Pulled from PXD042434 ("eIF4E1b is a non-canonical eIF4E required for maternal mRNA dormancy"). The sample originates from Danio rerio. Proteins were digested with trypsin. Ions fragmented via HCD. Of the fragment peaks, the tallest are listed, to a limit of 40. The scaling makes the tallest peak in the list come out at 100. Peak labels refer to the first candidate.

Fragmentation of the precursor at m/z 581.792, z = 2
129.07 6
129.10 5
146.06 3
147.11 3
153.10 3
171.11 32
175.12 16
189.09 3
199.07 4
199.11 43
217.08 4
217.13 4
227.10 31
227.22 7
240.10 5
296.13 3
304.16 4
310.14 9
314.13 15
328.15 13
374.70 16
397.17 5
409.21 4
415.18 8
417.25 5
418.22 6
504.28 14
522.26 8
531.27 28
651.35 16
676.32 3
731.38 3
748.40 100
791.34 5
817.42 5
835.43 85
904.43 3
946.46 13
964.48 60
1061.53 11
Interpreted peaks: 171.11 is a2, 175.12 is y1, 189.09 is internal-ES-CO, 199.07 is internal-ES-H2O, 199.11 is b2, 217.08 is internal-ES, 227.10 is internal-PE, 296.13 is internal-PES-H2O, 304.16 is y2, 310.14 is b3-H2O, 314.13 is internal-PES, 328.15 is b3, 374.70 is y6(2+), 397.17 is b4-H2O, 409.21 is y7-H2O(2+), 415.18 is b4, 417.25 is y3, 418.22 is y7(2+), 504.28 is y4, 522.26 is y9-H2O(2+), 531.27 is y9(2+), 651.35 is y5, 731.38 is y6-NH3, 748.40 is y6, 817.42 is y7-H2O, 835.43 is y7, 946.46 is y8-H2O, 964.48 is y8, 1061.53 is y9
Assignment: TPESPFSIER
Confidence: 0.99
Modified residues: none; Molecular formula: C51H79N13O18; Calculated monoisotopic mass: 1161.5666 Da; Matched intensity: 92%; Backbone bonds with an ion: 9 of 9; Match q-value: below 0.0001; Stretches of unproven order: none